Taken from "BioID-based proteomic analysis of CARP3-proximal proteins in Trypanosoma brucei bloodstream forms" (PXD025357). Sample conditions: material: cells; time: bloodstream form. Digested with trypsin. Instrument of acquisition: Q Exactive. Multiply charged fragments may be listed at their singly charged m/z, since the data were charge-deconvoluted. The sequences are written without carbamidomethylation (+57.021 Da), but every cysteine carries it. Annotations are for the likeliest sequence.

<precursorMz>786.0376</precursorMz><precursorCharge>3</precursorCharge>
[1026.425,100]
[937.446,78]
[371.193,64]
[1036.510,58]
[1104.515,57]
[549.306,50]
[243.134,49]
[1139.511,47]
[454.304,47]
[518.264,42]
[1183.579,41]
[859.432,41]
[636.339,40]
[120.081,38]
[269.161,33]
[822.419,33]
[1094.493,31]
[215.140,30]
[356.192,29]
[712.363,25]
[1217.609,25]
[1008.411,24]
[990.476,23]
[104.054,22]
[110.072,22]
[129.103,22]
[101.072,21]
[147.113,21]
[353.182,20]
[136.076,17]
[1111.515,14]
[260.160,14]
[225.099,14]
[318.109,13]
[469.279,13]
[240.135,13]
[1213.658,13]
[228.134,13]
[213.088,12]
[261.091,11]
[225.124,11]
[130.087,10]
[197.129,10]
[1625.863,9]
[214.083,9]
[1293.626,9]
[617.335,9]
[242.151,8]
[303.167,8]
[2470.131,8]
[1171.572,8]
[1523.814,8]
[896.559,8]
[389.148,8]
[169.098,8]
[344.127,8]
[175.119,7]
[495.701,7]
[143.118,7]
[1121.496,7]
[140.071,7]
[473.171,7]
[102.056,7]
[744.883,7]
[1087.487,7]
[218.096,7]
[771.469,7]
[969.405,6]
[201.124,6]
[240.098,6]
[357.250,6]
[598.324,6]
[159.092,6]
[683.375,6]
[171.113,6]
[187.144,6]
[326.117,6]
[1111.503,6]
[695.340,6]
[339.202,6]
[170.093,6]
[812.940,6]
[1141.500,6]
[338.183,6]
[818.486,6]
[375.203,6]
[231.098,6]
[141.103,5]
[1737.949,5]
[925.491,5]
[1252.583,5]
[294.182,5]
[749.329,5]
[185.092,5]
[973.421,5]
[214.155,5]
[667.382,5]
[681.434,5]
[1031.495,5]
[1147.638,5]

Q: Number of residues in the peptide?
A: It contains 21 residues.

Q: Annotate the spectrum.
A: y2 at 269.161, y3 at 356.192, y4 at 469.279, y5 at 598.324, y6 at 712.363, y7 at 859.432, y8 at 990.476, y9 at 1104.515, y10 at 1217.609, b9 at 969.405, b10 at 1026.425, b11 at 1139.511, b12 at 1252.583, y3-18 at 338.183, y6-17 at 695.340, y9-17 at 1087.487, y17-18^2+ at 937.446, b10-18 at 1008.411, b11-18 at 1121.496, a11 at 1111.515, imm. E at 102.056, imm. M at 104.054, imm. H at 110.072, imm. F at 120.081

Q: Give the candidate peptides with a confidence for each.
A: VNNHDSSTNGLINMFNELSHL
Confidence in the match: 99%